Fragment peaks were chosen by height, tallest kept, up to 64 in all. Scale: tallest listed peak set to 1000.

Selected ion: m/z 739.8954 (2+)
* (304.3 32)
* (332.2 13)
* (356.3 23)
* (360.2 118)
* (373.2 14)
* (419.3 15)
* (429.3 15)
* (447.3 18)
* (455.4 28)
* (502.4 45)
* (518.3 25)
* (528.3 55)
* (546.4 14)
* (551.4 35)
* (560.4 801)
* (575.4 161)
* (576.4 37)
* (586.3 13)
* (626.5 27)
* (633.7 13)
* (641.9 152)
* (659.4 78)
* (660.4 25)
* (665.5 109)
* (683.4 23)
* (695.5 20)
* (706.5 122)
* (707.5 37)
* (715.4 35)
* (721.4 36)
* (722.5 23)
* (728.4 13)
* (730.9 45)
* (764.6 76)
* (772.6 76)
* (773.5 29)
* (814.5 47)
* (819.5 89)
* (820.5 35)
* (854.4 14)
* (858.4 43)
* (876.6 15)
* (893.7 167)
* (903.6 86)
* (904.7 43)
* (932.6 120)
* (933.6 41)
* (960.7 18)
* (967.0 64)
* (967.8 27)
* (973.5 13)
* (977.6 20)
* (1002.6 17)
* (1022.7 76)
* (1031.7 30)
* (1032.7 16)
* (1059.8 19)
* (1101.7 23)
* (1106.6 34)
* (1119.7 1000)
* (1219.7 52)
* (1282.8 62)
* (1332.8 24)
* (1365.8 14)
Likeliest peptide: none found

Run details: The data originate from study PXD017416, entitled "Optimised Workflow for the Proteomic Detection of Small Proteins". Taxon: Bacillus subtilis subsp. subtilis str. 168. Experimental condition: strain: 168 trp+; material: cells; extract: trypsin digest; method: LTQ Orbitrap Elite, CID. The proteins underwent trypsin digestion. Fragmentation method: CID. Fragment masses are of low resolution, good to about 0.5 m/z.